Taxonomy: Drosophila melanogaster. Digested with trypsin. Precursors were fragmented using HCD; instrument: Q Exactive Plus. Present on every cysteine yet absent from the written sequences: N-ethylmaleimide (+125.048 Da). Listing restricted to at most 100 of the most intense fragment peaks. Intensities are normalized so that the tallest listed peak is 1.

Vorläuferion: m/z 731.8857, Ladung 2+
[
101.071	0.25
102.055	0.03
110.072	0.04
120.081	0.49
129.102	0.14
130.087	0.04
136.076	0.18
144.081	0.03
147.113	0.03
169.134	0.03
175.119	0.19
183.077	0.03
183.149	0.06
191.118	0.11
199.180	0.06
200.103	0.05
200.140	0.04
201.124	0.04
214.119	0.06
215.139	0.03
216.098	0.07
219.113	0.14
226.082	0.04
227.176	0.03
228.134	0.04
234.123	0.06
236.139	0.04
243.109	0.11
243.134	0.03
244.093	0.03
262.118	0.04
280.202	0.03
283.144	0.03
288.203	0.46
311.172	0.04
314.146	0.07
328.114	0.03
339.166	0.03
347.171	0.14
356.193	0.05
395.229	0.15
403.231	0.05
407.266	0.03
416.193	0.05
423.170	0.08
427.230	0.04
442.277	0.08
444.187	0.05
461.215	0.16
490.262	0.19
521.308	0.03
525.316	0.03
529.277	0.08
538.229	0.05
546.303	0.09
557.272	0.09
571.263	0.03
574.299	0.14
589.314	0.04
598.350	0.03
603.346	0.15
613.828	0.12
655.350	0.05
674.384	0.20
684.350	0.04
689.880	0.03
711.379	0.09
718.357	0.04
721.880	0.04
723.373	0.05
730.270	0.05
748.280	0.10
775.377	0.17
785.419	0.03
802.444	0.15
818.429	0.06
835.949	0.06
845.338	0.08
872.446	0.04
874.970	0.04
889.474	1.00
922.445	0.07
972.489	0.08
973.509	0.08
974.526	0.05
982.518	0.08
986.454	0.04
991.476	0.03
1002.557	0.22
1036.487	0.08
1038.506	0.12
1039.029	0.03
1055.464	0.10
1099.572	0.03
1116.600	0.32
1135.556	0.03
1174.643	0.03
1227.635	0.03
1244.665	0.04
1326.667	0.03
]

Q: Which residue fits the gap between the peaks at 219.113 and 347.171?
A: The interval measures 128.058 and matches glutamine (Q), residue mass 128.059.

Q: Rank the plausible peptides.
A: FAQNISQALSDIR
Confidence in the match: very high

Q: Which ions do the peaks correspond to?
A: 889.474 = y8+, 120.081 = F immonium, 288.203 = y2+, 1116.600 = y10+, 101.071 = Q immonium, 1002.557 = y9+, 674.384 = y6+, 175.119 = y1+, 490.262 = y4+, 461.215 = b4+, 802.444 = y7+, 603.346 = y5+, 574.299 = b5+, 347.171 = b3+, 219.113 = b2+, 613.828 = y11-H2O++, 191.118 = a2+, 243.109 = internal QN, 557.272 = b5-NH3+, 546.303 = a5+, 973.509 = b9+, 314.146 = internal AQN, 216.098 = internal SQ, 444.187 = b4-NH3+, 403.231 = y3+, 200.103 = internal AQ, 723.373 = precursor-NH3++, 356.193 = internal QNI, 228.134 = internal NI, 200.140 = internal NI-CO, 872.446 = y8-NH3+, 427.230 = internal AQNI, 1244.665 = y11+, 201.124 = internal IS, 785.419 = y7-NH3+, 1099.572 = y10-NH3+, 1227.635 = y11-NH3+
Probably co-isolated: VGEGEM(+15.99)EPPIVNFGEM(+15.99)GPIR, charge 3, m/z 730.68; its peaks: 442.277 = y4+, 589.314 = y5+, 718.357 = y6+, 748.280 = b7+, 775.377 = y7+, 845.338 = b8+, 922.445 = y8+, 1036.487 = y9+, 1135.556 = y10+